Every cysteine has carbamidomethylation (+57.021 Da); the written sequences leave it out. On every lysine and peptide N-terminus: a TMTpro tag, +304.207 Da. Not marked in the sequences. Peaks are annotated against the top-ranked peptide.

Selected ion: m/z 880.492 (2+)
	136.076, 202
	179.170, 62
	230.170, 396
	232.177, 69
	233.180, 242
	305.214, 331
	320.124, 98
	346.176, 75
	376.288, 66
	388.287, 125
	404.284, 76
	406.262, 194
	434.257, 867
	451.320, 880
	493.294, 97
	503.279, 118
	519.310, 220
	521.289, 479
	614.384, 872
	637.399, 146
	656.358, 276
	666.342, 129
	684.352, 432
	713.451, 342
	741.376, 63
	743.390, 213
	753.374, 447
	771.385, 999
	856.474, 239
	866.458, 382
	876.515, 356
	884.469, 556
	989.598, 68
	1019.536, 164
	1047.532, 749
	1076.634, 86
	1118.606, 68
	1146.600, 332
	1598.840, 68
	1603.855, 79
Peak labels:
y1	451.320
y2	614.384
y3	713.451
y4	876.515
y5	989.598
y6	1076.634
b1	434.257
b2	521.289
b3	684.352
b4	771.385
b5	884.469
b6	1047.532
b7	1146.600
b2-H2O	503.279
b3-H2O	666.342
b4-H2O	753.374
b5-H2O	866.458
a1	406.262
a2	493.294
a3	656.358
a4	743.390
a5	856.474
a6	1019.536
a7	1118.606
immonium Y	136.076
tag ion	305.214
Leading candidate: ESYSIYVYK [99%]
Modifications: only the fixed ones | Elemental formula: C71[13C]14H128N12[15N]4O23 | Calculated mass: 1758.9689 Da | Share of listed intensity explained: 85% | Bonds covered: 8 of 8 | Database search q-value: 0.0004 | Order taken from the database: none

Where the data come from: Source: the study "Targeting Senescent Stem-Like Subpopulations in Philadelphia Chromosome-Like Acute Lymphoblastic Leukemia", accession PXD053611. Sample from Mus musculus. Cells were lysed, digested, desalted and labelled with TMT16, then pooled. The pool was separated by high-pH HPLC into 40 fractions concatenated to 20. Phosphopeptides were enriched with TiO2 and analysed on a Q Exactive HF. For digestion, trypsin was used. Instrument: Q Exactive HF; fragmentation: HCD.